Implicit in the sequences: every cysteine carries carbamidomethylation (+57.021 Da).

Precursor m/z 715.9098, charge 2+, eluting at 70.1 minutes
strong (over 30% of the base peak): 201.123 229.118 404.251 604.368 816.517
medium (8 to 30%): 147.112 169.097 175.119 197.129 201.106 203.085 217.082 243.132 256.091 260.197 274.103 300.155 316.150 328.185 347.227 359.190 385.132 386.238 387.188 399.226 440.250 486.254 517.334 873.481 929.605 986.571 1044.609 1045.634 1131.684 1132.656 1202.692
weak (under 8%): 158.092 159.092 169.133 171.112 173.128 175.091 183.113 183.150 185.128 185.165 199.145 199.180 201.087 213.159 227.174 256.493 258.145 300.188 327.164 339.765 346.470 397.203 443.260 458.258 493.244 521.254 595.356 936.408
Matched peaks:
y1: 147.112
internal IG: 171.112
internal LV-CO: 185.165
internal EA: 201.087
a2: 201.123
internal LV: 213.159
b2: 229.118
internal ASD-H2O: 256.091
internal SIG: 258.145
y2: 260.197
internal ASD: 274.103
b3: 300.155
internal SDL: 316.150
internal DLV: 328.185
y3: 347.227
a4: 359.190
y4-H2O: 386.238
b4: 387.188
y4: 404.251
y5: 517.334
y6: 604.368
y8: 816.517
y9: 929.605
y12: 1202.692
Peptide matches:
* VEASDLVLSIGSLK	0.99
Modified residues: none | Molecular formula: C63H111N15O22 | Calculated monoisotopic mass: 1429.8028 Da | Mass error: +1.6 ppm | Matched intensity: 62% | Bond coverage: 11 of 13 | Protein: Pyruvate decarboxylase (MMYC01_204963, A0A175W4F2) | Residues: 294-307 | Taxon: Madurella mycetomatis | Precursor neutral mass: 1429.805 Da | Residues the ladder does not order: V1-E2, V7-L8

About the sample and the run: Sampled organism(s): Madurella mycetomatis. Experimental condition: strain: MM55; material: mycelia; treatment: iron limitation; time: 7 days; medium: iron-deplete yeast nitrogen base with glucose and glutamine, pH 6.5; extract: SDS lysate, FASP tryptic digest. Enzymatic digestion was performed using trypsin. Spectra from Q Exactive, fragmentation method HCD.